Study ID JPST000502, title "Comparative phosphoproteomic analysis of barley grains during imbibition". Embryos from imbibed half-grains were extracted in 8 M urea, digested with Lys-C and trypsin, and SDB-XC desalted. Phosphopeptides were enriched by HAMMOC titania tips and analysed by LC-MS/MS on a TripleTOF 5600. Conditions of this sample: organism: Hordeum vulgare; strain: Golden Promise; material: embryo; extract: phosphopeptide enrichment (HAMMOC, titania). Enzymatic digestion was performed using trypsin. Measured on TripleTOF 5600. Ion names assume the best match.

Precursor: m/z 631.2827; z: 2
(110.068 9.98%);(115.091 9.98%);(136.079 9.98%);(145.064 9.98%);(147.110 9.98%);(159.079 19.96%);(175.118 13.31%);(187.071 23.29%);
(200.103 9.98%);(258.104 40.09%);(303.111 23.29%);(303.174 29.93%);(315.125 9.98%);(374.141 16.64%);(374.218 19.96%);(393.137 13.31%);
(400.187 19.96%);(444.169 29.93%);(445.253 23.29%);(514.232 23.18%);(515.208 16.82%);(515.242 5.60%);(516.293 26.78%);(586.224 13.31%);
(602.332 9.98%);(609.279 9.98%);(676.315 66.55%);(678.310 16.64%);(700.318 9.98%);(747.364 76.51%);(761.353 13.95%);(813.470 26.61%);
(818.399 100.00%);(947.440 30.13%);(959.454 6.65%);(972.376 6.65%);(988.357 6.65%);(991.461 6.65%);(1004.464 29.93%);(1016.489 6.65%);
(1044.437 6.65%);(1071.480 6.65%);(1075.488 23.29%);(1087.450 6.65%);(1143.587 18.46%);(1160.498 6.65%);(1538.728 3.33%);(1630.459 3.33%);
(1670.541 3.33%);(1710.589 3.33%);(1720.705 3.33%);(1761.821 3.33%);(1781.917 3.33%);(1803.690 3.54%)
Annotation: 818.399: y9, 747.364: y8, 676.315: y7, 258.104: b3, 947.440: y10, 303.174: y3, 444.169: b5, 1004.464: y11, 516.293: y6, 187.071: b2, 303.111: int. AAC(cam), 445.253: y5, 1075.488: y12, 159.079: a2, 374.218: y4, 515.208: b6, 175.118: y1, 200.103: int. AAG, 315.125: b4, 1087.450: b13
Hits:
1. DAAGEAAC(cam)AAAGAR | near certain, 99%
Mods: carbamidomethylation on C8; Error: -0.7 ppm; Explained intensity: 65%; Bonds covered: 11 of 13; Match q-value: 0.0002; Measured neutral mass: 1260.551 Da; Order taken from the database: D1-A2, G12-A13